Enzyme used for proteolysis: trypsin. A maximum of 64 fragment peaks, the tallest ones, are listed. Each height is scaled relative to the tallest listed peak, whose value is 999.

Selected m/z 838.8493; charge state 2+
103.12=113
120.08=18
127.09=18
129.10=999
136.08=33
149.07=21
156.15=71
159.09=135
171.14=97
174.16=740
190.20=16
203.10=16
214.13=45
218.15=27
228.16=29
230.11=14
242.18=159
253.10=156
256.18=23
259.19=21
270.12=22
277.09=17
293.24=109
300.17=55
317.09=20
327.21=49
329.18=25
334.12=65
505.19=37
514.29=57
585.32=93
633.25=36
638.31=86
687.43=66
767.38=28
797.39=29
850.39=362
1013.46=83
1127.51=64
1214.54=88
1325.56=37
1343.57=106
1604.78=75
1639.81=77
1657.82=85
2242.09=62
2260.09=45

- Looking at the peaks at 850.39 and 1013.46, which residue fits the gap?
  Observed difference: 163.07. Matching residue: tyrosine (Y). Residue mass: 163.06.

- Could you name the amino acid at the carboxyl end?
  K = lysine.

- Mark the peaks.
  218.15: y2 +AK
638.31: y5 +YEQ
850.39: y7 +PD
1013.46: y8 +Y
1214.54: y10 +SN
1343.57: y11 +E
334.12: b2 +WM[+15.9949]
129.10: y1-H2O
329.18: y3-NH3
1325.56: y11-H2O
270.12: b2-CH4SO
505.19: internal PDYE
136.08: imm Y
159.09: imm W

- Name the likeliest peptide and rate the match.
  WM[+15.9949]ESNYPDYEQAK
Confidence in the match: fairly confident, 95%